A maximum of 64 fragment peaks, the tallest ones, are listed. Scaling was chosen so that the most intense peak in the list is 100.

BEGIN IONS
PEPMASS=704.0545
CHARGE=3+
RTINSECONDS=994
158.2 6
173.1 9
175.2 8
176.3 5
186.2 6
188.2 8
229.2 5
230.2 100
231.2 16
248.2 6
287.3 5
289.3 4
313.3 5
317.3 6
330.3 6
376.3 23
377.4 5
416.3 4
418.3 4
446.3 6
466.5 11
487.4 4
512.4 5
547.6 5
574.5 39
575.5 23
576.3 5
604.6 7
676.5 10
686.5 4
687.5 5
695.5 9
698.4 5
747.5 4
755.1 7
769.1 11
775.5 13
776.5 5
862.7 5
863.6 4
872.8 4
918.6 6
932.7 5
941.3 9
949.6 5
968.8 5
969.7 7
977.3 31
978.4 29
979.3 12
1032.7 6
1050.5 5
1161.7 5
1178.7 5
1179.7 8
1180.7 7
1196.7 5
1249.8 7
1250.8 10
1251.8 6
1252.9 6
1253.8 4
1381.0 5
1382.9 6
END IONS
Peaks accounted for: 376.3 -> y1; 574.5 -> y3; 317.3 -> b1; 446.3 -> b2; 775.5 -> b5; 862.7 -> b6; 949.6 -> b7; 1050.5 -> b8; 1179.7 -> b9; 686.5 -> b4-H2O; 1032.7 -> b8-H2O; 1161.7 -> b9-H2O; 289.3 -> a1; 418.3 -> a2; 676.5 -> a4; 747.5 -> a5; 466.5 -> y4^2 or b7-H2O^2; 377.4 -> y1 iso1; 776.5 -> b5 iso1; 1180.7 -> b9 iso1
Interpretation: [TMT6plex]-SEEEASSTEK[TMT6plex]PTK[TMT6plex]
Est. probability: 99%
Chemical formula: C81[13C]12H155N18[15N]3O33
Calculated monoisotopic mass: 2109.1410 Da
Precursor mass error: +0.3 ppm
Matched intensity: 28%
Backbone bonds with an ion: 9 of 12
Taxon: Homo sapiens
Observed mass: 2109.142 Da
Stretches of unproven order: E3-A5, P11-T12

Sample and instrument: The specimen is from Homo sapiens. Proteolysis: trypsin. The peptide ions were fragmented by HCD; the mass spectrometer was Orbitrap Fusion. Low-resolution MS/MS; allow 0.5 m/z on fragment masses.